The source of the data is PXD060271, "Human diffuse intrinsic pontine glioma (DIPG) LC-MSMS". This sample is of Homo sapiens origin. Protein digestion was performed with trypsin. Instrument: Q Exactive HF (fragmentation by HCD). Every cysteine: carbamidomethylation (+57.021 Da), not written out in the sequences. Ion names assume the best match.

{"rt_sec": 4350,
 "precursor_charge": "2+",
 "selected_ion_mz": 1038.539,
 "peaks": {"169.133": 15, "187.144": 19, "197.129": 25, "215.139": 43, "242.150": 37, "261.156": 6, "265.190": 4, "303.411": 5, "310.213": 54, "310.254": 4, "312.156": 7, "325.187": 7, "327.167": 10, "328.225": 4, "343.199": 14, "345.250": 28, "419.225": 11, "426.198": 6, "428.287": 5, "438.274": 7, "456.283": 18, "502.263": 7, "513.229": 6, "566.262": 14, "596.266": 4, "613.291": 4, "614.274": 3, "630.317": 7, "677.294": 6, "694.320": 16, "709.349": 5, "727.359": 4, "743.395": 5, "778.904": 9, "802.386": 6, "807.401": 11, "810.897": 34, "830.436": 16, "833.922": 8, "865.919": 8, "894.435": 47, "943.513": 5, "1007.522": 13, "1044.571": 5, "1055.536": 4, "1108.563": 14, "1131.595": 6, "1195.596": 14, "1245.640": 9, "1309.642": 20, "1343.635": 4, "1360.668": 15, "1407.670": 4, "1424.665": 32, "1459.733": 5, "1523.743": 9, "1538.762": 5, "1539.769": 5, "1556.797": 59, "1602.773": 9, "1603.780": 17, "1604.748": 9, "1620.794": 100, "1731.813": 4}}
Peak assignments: 1620.794: y(15) | 1556.797: y(15)-CH4SO | 310.213: b(3)-H2O | 894.435: y(8) | 215.139: b(2) | 242.150: int. LQ | 810.897: y(15)²⁺ | 1424.665: y(13) | 197.129: b(2)-H2O | 1309.642: y(12) | 187.144: a(2) | 456.283: b(4) | 1603.780: y(15)-NH3 | 694.320: y(6) | 830.436: y(8)-CH4SO | 1360.668: y(13)-CH4SO | 343.199: int. TLQ | 1108.563: y(10) | 566.262: y(5) | 1195.596: y(11) | 1007.522: y(9) | 807.401: y(7) | 419.225: y(4) | 778.904: y(15)-CH4SO²⁺ | 1602.773: y(15)-H2O | 1523.743: y(14) | 1245.640: y(12)-CH4SO | 865.919: y(16)-H2O²⁺ | 438.274: b(4)-H2O | 502.263: y(5)-CH4SO | 325.187: int. QPV | 630.317: y(6)-CH4SO | 312.156: int. PVD | 426.198: int. PVDN | 261.156: y(2) | 513.229: int. PVDNS | 802.386: y(15)-NH3²⁺ | 677.294: y(6)-NH3 | 1131.595: y(11)-CH4SO | 1044.571: y(10)-CH4SO | 428.287: a(4) | 1459.733: y(14)-CH4SO | 328.225: b(3) | 1731.813: y(16)-NH3 | 614.274: int. PVDNST
Candidate peptides:
1. LTLQPVDNSTISLQM[+15.9949]GTNK, probability 99%
Modified residues: oxidation on M15; Monoisotopic mass: 2075.0569 Da; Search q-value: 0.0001; Protein match: Calponin-3 (CNN3, Q15417); Organism: Homo sapiens; Precursor neutral mass: 2075.063 Da; Residues whose order the peaks leave open: L1-T2, G16-T17, N18-K19